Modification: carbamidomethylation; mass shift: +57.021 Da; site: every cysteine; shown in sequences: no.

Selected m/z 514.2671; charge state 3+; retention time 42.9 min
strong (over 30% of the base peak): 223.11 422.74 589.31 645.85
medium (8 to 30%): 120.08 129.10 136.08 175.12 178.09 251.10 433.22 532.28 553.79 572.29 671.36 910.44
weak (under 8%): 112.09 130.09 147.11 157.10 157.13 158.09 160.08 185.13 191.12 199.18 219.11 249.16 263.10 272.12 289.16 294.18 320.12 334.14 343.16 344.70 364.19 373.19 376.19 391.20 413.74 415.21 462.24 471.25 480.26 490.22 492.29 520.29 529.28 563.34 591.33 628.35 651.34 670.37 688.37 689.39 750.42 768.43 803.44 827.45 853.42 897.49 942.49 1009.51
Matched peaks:
  112.09 Imm-R-17
  120.08 Imm-F
  129.10 int(GV-28)
  136.08 Imm-Y
  157.10 int(GV)
  157.13 int(IA-28)
  158.09 y1-17
  175.12 y1
  185.13 int(IA)
  191.12 int(AF-28)
  219.11 int(AF)
  223.11 a2
  251.10 b2
  263.10 int(FD)
  272.12 int(DGV)
  320.12 int(FDG)
  334.14 int(AFD)
  344.70 y7^2+
  364.19 b3
  413.74 y9-18^2+
  422.74 y9^2+
  471.25 y10-18^2+
  480.26 y10^2+
  553.79 y11^2+
  572.29 y6-17
  645.85 y13^2+
  671.36 y7-17
  827.45 y9-17
  1009.51 b10
Candidate: SYIAFDGVVGSGGRR - high, 99%
Modified residues: none
Calculated mass: 1539.7794 Da
Error: +0.1 ppm
Share of listed intensity explained: 67%
Cleavages seen: 8 of 14
Organism: Homo sapiens
Neutral mass: 1539.779 Da
Order not shown by the fragments: S1-Y2, G7-V8, V9-G10, S11-R14

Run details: The sample was sourced from Homo sapiens. MS2 fragmentation method: HCD.